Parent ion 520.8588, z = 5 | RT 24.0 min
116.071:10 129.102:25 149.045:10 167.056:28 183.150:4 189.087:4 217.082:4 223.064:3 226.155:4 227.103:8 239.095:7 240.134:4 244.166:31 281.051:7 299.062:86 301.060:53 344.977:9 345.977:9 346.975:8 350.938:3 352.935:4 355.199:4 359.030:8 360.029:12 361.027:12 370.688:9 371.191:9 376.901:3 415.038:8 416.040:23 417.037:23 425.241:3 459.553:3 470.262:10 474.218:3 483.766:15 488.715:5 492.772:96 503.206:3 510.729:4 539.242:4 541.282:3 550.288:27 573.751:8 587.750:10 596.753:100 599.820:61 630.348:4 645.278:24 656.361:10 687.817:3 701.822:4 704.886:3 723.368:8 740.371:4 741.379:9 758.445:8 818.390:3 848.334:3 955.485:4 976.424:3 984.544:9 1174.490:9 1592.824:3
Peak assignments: 244.166 -> y2; 630.348 -> y5; 758.445 -> y6; 984.544 -> y8; 492.772 -> y8²⁺; 550.288 -> y9²⁺; 599.820 -> y10²⁺; 656.361 -> y11²⁺; 704.886 -> y12²⁺; 470.262 -> y12³⁺; 217.082 -> b2; 474.218 -> b4; 818.390 -> b7; 510.729 -> b9²⁺; 539.242 -> b10²⁺; 596.753 -> b11²⁺; 645.278 -> b12²⁺; 701.822 -> b13²⁺; 129.102 -> y1-H2O; 226.155 -> y2-H2O; 355.199 -> y3-H2O; 483.766 -> y8-H2O²⁺; 541.282 -> y9-H2O²⁺; 1174.490 -> b11-H2O; 587.750 -> b11-H2O²⁺; 189.087 -> a2; 227.103 -> PE internal; 425.241 -> DPIV internal; 741.379 -> PEKEKE internal
Top hit: SEKESEKSDGDPIVDPEKEKEPK [99%]
PTMs: none
Formula: C109H178N28O45
Precursor error: +2.9 ppm
Protein: SWI/SNF complex subunit SMARCC2 (SMARCC2, Q8TAQ2)
Species: Homo sapiens
Measured neutral mass: 2599.258 Da
Order not fixed by the main ion series: S1-E2, K3-E4, S5-K7, S8-D9, P16-E17, E19-E21, P22-K23

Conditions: In terms of species, the sample is from Homo sapiens. Fragmentation was carried out by HCD.